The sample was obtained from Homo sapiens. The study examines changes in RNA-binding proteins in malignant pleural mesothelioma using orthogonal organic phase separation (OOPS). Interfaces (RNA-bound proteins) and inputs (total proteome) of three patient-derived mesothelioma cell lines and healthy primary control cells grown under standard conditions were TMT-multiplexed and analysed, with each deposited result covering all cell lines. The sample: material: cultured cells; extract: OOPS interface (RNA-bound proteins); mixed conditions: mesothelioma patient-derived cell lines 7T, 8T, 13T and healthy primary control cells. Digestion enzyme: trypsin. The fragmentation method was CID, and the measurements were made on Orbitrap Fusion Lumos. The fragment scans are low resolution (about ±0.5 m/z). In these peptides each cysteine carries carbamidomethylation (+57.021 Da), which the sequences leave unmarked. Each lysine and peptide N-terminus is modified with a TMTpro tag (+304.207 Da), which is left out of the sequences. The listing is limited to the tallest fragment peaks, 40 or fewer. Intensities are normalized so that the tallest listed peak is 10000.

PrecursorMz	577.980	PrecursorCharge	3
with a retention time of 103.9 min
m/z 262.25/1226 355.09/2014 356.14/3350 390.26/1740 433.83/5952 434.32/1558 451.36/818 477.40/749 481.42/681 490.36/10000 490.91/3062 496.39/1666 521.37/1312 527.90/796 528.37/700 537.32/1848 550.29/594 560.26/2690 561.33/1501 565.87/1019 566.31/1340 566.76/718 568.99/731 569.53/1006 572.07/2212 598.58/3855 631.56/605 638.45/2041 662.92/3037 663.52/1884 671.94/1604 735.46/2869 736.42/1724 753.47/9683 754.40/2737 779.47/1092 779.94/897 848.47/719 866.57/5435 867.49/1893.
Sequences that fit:
- SVFDLIDTFQSR 99%
PTMs: only the fixed ones | Calculated monoisotopic mass: 1730.9164 Da | Explained intensity: 61% | Cleavages seen: 5 of 11 | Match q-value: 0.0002 | Species: Homo sapiens | Residues the ladder does not order: S1-L5, I6-T8
Annotated peaks: 490.36 is y8++ or b6++; 753.47 is b4 or y6; 433.83 is y7++; 866.57 is b5 or y7; 598.58 is b8++; 662.92 is b9-H2O++; 735.46 is b4-H2O; 572.07 is precursor-H2O+++; 638.45 is b3 or y5; 537.32 is y4; 390.26 is y3; 736.42 is b4-H2O M+1; 671.94 is b9++; 262.25 is y2; 779.47 is b11++